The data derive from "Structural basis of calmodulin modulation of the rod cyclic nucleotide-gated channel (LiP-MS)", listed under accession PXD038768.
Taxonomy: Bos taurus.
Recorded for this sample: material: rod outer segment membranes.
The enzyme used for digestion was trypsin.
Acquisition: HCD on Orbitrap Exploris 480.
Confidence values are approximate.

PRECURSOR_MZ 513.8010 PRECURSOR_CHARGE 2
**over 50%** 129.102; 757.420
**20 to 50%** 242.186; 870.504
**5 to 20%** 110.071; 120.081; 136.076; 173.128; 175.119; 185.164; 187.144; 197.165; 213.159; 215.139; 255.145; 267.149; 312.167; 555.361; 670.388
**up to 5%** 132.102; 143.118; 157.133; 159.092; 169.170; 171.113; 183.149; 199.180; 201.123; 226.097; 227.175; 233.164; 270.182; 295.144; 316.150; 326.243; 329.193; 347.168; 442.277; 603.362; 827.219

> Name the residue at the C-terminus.
Residue: arginine (R).

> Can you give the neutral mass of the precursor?
Using (m/z − 1.00728) × 2, the mass is 1025.587 Da.

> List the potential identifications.
(cam)-VISDLLGPR
Estimated confidence: 0.90

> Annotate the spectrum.
129.10 a1; 143.12 LG-CO internal; 171.11 LG internal; 173.13 IS-CO internal; 175.12 y1; 199.18 LL-CO internal; 201.12 IS internal; 227.18 LL internal; 242.19 a2; 255.15 y2-NH3; 270.18 b2; 312.17 y3-NH3; 316.15 ISD internal; 329.19 y3; 442.28 y4; 555.36 y5; 670.39 y6; 757.42 y7; 870.50 y8

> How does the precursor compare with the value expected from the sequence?
From the calculated m/z, 513.8007, an error of +0.5 ppm follows.